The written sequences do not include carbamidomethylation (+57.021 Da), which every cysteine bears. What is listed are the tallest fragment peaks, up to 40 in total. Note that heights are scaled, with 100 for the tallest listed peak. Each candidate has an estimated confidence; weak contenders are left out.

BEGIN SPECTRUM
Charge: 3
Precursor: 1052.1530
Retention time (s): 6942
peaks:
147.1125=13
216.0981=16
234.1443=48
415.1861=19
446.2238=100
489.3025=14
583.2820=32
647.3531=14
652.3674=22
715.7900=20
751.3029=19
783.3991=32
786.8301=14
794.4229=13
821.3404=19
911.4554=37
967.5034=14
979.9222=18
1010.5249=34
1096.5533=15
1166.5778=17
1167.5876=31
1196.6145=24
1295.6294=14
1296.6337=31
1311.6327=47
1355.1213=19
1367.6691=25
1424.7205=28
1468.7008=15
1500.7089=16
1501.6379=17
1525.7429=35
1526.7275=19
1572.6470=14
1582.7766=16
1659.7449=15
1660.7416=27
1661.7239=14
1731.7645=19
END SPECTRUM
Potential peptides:
1) SQGEFDHGAGELSDAASALDWVQSLHPDSK: strong, 90%
Elemental formula: C135H200N38O50; Calculated mass: 3153.4275 Da; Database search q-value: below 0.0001; Residues the ladder does not order: S1-Q2, G3-D14, S17-A18, S24-L25, P27-D28
Peak annotations:
mz,ion
147.1125,y1
234.1443,y2
446.2238,y4
583.2820,y5
783.3991,y7
911.4554,y8
1010.5249,y9
1196.6145,y10
1311.6327,y11
1424.7205,y12
1582.7766,y14
216.0981,b2
715.7900,b14++
751.3029,b15++
1572.6470,b16
786.8301,b16++
979.9222,b20++
1355.1213,b26++
821.3404,b17-H2O++

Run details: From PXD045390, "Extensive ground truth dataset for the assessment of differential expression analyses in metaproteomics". Protease for the digest: trypsin. Spectra were acquired by HCD fragmentation; the instrument was Orbitrap Exploris 480.